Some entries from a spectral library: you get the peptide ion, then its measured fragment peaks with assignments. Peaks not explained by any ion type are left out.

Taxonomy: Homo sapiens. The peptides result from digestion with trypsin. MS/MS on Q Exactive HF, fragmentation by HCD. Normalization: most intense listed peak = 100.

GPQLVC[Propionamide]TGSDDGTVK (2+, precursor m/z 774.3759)
127.087	12	a2+
129.103	21	y1-H2O+
147.113	10	y1+
155.082	9	b2+
226.119	15	PQ internal
283.141	37	b3+
368.231	16	a4+
396.225	36	b4+
404.251	16	y4+
467.300	17	a5+
478.266	7	b5-NH3+
495.295	14	b5+
519.281	12	y5+
721.342	9	y7+
778.357	24	y8+
879.407	29	y9+
1035.446	10	y10-H2O+
1053.453	100	y10+
1152.522	52	y11+
1265.609	23	y12+
Confidence: fairly high